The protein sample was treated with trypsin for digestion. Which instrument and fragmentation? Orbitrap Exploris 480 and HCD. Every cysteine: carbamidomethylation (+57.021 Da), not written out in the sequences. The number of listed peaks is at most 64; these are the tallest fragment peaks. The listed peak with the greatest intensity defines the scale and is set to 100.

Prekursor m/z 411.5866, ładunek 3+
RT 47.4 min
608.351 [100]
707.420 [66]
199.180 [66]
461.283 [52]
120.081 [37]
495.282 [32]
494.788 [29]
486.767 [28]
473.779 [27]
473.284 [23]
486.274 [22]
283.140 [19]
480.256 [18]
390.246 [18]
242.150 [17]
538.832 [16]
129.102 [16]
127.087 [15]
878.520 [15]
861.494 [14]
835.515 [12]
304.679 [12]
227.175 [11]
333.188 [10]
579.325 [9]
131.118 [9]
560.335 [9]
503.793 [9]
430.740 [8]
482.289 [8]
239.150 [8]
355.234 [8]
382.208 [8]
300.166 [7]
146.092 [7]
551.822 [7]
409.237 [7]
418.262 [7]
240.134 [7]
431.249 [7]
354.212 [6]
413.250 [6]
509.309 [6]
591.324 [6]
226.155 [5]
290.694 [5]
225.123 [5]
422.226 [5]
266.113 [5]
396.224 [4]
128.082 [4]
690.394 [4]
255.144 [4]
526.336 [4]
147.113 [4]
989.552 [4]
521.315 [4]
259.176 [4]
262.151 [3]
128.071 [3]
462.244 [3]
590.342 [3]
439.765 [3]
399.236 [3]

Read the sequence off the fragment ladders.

At charge 3+, a precursor m/z of 411.5866 gives a neutral mass of 1231.738 Da.

y series (read from the C-terminus; start 19.018, water plus a proton):
y1 147.113: +128.095 = K
y3 390.246: +243.133 = maybe D + K, or R + S; order not shown
y4 461.283: +71.037 = A
y5 608.351: +147.068 = F
y6 707.420: +99.069 = V
y7 878.520: +171.100 = K(+43.01)
Interval from the last y ion to the full peptide (MH+): 354.23 = an unassigned stretch

b ions: N-terminus first, starting mass one proton (1.007):
b2 227.175: +226.168 = tentatively L/I + L/I
b3 355.234: +128.059 = Q
b4 526.336: +171.102 = K(+43.01)

Together the steps give [gap 226.168]QK(carb)VFA[gap 243.133]K, with each open stretch written as its mass.

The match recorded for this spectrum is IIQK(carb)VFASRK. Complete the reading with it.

- II: calculated 226.168, observed 226.168
- SR: calculated 243.133, observed 243.133
Peptide mass: 1231.740 Da (calculated).

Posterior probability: 0.85
Alternative assignments: (carb)-IIQKVFASRK (0.05)
Fragment annotation for the leading candidate: y1 = 147.113, y3 = 390.246, y4 = 461.283, y5 = 608.351, y5^2 = 304.679, y6 = 707.420, y6^2 = 354.212, y7 = 878.520, y7^2 = 439.765, y8^2 = 503.793, y9^2 = 560.335, b2 = 227.175, b3 = 355.234, b4 = 526.336, y1-18 = 129.102, y5-18 = 590.342, y5-17 = 591.324, y6-17 = 690.394, y7-17 = 861.494, y7-17^2 = 431.249, y8-17 = 989.552, y8-18^2 = 494.788, y8-17^2 = 495.282, y9-17^2 = 551.822, b4-17 = 509.309, b7-18^2 = 413.250, a2 = 199.180, int(IQ) = 242.150, int(QK(carb)) = 300.166, int(QK(carb)V) = 399.236, int(FASR) = 462.244, imm(F) = 120.081